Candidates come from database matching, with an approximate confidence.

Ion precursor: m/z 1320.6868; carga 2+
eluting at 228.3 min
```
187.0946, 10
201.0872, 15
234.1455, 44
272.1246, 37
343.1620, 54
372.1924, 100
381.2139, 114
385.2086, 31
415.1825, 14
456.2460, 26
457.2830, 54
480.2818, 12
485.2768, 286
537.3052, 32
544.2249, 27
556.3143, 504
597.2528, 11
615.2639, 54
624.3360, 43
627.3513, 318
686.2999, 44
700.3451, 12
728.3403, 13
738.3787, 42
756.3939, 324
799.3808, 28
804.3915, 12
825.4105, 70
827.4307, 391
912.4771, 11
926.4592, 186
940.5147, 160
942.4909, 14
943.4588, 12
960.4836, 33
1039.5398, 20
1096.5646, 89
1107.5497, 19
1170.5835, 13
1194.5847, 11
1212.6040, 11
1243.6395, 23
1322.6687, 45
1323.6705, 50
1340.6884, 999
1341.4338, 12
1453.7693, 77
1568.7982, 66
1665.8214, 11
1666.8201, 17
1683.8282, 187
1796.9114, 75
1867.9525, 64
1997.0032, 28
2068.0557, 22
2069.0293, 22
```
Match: QFLLAAEAIDDIPFGITSNSGVFSK
Confidence: high
Modifications: none | Elemental formula: C121H186N28O38 | Precursor error: +4.1 ppm | Bond coverage: 18 of 24 | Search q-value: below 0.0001 | Protein's organism: Mus musculus
What each peak is: 1340.69 y13 | 556.31 b5-NH3 | 827.43 b8-NH3 | 756.39 b7-NH3 | 627.35 b6-NH3 | 485.28 b4-NH3 | 1683.83 y16 | 926.46 y9 | 940.51 b9-NH3 | 381.21 y3 | 372.19 b3-NH3 | 1096.56 y11 | 1453.77 y14 | 1796.91 y17 | 825.41 y8 | 1568.80 y15 | 1867.95 y18 | 343.16 AAEA internal | 1323.67 y13-NH3 | 1322.67 y13-H2O | 234.15 y2 | 624.34 y6 | 738.38 y7 | 272.12 AAE internal | 537.31 y5 | 385.21 LAAE internal | 1997.00 y19 | 1243.64 y12 | 1039.54 y10 | 1666.82 y16-H2O+i | 201.09 AE internal | 415.18 AIDD internal | 480.28 y4 | 1665.82 y16-H2O

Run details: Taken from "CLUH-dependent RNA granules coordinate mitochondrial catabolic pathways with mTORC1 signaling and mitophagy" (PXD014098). The material is from Mus musculus. Conditions of this sample: material: primary hepatocytes; genotype: liver-specific Cluh knockout. enzyme=trypsin. For these measurements the instrument was Q Exactive and fragmentation was done by HCD.